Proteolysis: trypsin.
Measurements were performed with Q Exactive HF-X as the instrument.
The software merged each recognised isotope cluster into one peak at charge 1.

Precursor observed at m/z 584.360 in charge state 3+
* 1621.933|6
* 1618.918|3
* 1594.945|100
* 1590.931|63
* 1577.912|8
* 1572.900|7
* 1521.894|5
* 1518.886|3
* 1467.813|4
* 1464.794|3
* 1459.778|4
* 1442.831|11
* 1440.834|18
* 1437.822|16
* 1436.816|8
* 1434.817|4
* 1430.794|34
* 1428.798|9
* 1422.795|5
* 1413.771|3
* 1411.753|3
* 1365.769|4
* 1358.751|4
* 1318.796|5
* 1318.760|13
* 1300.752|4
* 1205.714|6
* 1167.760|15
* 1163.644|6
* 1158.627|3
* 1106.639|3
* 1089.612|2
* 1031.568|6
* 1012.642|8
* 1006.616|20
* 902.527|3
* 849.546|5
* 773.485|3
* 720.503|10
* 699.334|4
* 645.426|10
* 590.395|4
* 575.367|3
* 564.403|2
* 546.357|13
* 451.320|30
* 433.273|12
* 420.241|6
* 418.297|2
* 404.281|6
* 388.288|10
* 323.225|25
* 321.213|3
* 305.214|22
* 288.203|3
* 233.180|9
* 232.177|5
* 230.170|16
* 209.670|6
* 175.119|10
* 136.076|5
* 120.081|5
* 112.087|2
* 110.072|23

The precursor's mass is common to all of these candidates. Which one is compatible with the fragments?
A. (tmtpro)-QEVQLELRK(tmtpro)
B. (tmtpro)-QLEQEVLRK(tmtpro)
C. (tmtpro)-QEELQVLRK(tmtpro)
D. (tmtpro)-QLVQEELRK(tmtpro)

D, sequence (tmtpro)-QLVQEELRK(tmtpro).

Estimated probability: 99%
Identified fragments: y1 (451.32); intact tag (305.21); b2 (546.36); b1 (433.27); y3 (720.50); b3 (645.43); b6 (1031.57); y7 (1205.71); y8 (1318.80); y4 (849.55); b8 (1300.75); y2-NH3 (590.40); y6 (1106.64); b5 (902.53); b4 (773.49); y6-NH3 (1089.61); imm. R-NH3 (112.09)